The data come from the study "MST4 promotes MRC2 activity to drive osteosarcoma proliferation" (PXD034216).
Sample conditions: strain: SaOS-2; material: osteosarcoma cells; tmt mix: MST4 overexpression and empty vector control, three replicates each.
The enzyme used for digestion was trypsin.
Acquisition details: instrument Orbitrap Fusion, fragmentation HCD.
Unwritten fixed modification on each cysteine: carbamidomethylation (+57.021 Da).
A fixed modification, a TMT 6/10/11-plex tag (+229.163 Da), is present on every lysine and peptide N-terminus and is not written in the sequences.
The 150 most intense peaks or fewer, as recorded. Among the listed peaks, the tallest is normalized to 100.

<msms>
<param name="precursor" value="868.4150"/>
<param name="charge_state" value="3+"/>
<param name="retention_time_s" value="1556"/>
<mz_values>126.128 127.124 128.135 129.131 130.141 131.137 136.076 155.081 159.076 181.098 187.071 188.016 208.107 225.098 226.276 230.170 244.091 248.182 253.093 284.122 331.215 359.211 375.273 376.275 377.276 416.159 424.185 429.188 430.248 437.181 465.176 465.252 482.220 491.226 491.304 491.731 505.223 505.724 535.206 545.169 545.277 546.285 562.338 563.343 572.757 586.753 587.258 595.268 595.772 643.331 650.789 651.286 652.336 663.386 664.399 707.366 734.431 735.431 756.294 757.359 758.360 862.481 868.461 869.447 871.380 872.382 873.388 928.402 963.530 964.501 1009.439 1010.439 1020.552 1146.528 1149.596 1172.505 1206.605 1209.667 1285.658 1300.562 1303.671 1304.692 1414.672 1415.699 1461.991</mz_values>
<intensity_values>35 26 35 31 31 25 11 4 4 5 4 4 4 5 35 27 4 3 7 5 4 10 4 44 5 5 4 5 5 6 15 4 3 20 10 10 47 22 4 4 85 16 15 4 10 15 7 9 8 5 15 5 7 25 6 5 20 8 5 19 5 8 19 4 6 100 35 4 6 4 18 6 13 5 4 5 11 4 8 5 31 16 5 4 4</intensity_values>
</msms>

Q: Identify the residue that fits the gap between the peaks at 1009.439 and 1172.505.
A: Gap: 163.066 | Match: tyrosine (Y) | Residue mass: 163.063

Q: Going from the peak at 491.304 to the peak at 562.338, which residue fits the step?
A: The match is alanine (A): gap 71.034, residue mass 71.037.

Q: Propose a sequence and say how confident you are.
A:
- EADPDDHYQPGEGTQATADK	very high

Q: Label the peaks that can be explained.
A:
m/z 376.275: y1
m/z 491.304: y2
m/z 562.338: y3
m/z 663.386: y4
m/z 734.431: y5
m/z 862.481: y6
m/z 963.530: y7
m/z 1020.552: y8
m/z 1149.596: y9
m/z 1206.605: y10
m/z 1303.671: y11
m/z 652.336: y11(2+)
m/z 359.211: b1
m/z 430.248: b2
m/z 545.277: b3
m/z 757.359: b5
m/z 872.382: b6
m/z 1009.439: b7
m/z 505.223: b7(2+)
m/z 1172.505: b8
m/z 586.753: b8(2+)
m/z 1300.562: b9
m/z 650.789: b9(2+)
m/z 871.380: b14(2+)
m/z 1285.658: y11-H2O
m/z 643.331: y11-H2O(2+)
m/z 707.366: y12-H2O(2+)
m/z 331.215: a1
m/z 155.081: int. PG
m/z 159.076: int. GT
m/z 187.071: int. AD
m/z 225.098: int. DH-CO
m/z 244.091: int. GEG
m/z 253.093: int. DH
m/z 284.122: int. ADP
m/z 416.159: int. DHY
m/z 429.188: int. HYQ
m/z 756.294: int. PDDHYQ
m/z 136.076: imm Y
m/z 230.170: intact tag
m/z 126.128: reporter
m/z 127.124: reporter
m/z 128.135: reporter
m/z 129.131: reporter
m/z 130.141: reporter
m/z 131.137: reporter
m/z 377.276: y1 13C
m/z 505.724: b7(2+) 13C
m/z 546.285: b3 13C
m/z 563.343: y3 13C
m/z 587.258: b8(2+) 13C
m/z 651.286: b9(2+) 13C
m/z 735.431: y5 13C
m/z 758.360: b5 13C
m/z 873.388: b6 13C
m/z 1010.439: b7 13C